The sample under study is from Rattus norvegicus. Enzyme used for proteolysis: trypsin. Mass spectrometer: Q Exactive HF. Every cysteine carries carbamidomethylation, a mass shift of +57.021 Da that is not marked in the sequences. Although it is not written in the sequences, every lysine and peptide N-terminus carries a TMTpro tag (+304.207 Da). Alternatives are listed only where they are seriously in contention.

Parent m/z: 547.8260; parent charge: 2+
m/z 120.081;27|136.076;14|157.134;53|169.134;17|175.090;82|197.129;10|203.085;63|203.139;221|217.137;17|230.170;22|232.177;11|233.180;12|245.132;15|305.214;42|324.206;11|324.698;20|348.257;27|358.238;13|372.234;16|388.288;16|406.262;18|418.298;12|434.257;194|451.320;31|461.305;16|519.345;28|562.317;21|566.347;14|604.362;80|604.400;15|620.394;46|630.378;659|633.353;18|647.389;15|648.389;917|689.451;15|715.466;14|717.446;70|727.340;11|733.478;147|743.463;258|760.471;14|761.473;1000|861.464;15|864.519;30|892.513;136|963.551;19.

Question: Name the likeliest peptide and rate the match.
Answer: ELTLMAL
Conf.: high
Next best: none close

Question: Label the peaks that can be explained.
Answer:
203.139  y2
434.257  b1
648.389  b3
761.473  b4
892.513  b5
963.551  b6
630.378  b3-H2O
743.463  b4-H2O
406.262  a1
519.345  a2
620.394  a3
733.478  a4
864.519  a5
175.090  MA-CO internal
203.085  MA internal
217.137  LM-CO internal
245.132  LM internal
305.214  tag ion

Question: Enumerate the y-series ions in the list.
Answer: y2.

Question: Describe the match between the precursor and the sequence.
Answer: Compared with the calculated m/z (547.8262), the error amounts to -0.3 ppm.

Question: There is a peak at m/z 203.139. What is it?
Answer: m/z 203.139 is due to y2, that is, the last 2 residues (AL), charge 1+.